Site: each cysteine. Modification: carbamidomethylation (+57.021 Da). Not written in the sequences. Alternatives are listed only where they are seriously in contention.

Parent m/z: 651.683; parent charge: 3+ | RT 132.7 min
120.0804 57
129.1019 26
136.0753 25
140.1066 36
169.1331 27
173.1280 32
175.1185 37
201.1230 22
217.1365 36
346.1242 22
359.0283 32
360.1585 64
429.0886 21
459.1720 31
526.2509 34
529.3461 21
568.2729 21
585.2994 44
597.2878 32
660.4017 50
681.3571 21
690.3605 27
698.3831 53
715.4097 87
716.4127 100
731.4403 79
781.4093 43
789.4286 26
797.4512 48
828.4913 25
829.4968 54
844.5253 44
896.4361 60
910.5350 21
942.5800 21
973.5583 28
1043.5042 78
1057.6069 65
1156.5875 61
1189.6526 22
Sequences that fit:
1. DKLNNLVLFDK[Propionyl]ATYDK, probability 90%
Modifications: propionylation on K11; Calculated monoisotopic mass: 1952.0255 Da; Explained intensity: 42%; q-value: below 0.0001
Explained peaks:
ion	m/z
immonium F	120.0804
y1-H2O	129.1019
immonium Y	136.0753
y4	526.2509
b5-NH3	568.2729
b5	585.2994
y5	597.2878
b6-NH3	681.3571
b6	698.3831
y6	781.4093
b7	797.4512
y7	896.4361
b8	910.5350
y8	1043.5042
b9	1057.6069
y9	1156.5875

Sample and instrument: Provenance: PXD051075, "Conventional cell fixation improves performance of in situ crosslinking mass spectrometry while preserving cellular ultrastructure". The study's record names Escherichia coli and Homo sapiens. Live, formaldehyde-fixed or fixed+permeabilized A549 cells labeled with 1 mM NHS ester for 30 min, Tris-quenched, formaldehyde reversed by boiling, SP3 cleanup, trypsin digest, C18 ZipTip; nanoLC C18 50 cm, Orbitrap Eclipse DDA stepped HCD. The sample: strain: A549; material: cells; treatment: no fixation; dose: 1 mM labeling reagent; time: 30 min labeling; medium: Ham's F-12K with 10% FBS. Enzyme used for proteolysis: trypsin. The spectra come from Orbitrap Eclipse, and fragmentation was by HCD.